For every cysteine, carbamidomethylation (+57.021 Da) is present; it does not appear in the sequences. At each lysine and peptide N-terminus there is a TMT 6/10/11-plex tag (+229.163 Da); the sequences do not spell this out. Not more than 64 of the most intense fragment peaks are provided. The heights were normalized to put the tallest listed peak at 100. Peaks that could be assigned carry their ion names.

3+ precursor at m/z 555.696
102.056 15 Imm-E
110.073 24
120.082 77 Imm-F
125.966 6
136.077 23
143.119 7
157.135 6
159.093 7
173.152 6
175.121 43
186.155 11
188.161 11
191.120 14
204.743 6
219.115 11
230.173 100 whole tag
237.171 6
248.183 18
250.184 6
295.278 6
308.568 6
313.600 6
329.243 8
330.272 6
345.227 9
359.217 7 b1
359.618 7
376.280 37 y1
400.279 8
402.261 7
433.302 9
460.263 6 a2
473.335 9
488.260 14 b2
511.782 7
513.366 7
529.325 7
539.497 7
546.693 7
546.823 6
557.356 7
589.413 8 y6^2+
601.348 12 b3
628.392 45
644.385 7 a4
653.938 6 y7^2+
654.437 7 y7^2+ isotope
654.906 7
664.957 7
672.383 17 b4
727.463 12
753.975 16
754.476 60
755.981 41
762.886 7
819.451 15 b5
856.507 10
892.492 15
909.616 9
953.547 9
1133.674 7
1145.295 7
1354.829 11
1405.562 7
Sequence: EELAFLKK
ID confidence: tentative
Other contenders: EEIAFLKK (tentative)

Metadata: Topical application of a cactus (Notocactus ottonis) cell extract, minoxidil (positive control) or vehicle was tested for hair growth in mice. Back skin was sampled at 1, 2 and 3 weeks for TMT-based proteomics. Protease used: trypsin. Measured on Q Exactive (HCD).